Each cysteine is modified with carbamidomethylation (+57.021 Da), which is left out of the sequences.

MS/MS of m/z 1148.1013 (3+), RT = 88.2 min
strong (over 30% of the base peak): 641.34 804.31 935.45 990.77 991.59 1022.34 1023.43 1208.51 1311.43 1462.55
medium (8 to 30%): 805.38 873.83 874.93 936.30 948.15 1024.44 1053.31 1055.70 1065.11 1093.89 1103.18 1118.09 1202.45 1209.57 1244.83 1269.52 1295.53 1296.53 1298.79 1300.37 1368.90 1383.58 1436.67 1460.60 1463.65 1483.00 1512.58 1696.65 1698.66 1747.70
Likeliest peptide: CACQGK[Acetyl]DPNTCGASFSFGCSWSM[Oxidation]YFNGCK
P(correct): 0.90
PTMs: acetylation on K6 and oxidation on M23
Monoisotopic mass: 3441.3076 Da
Mass error: -7.4 ppm
Bond coverage: 8 of 28
From protein: Methylcytosine dioxygenase TET3 (TET3, O43151)
Position in protein: 966-994
Measured neutral mass: 3441.282 Da
Stretches of unproven order: C1-A13, S14-F15, S16-F17, G18-C19, M23-F25, N26-K29
Assigned peaks: y14(2+) (873.83); y7 (935.45); y7 13C (936.30); y16(2+) (990.77); y8 (1022.34); y8 13C (1023.43); b20(2+) (1118.09); b21-17(2+) or b21-18(2+) (1202.45); y9 (1208.51); y9 13C (1209.57); y10 (1295.53); y10 13C (1296.53); b13 (1462.55); b13 13C (1463.65); b25(2+) (1483.00); y12 (1512.58); b15 (1696.65)

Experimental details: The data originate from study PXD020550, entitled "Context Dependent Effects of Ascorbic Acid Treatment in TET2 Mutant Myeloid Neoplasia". The sample comes from Homo sapiens. Proteolytic enzyme: trypsin. Instrument: LTQ Orbitrap Elite, CID. Fragments were measured at unit resolution, so match them within 0.5 m/z.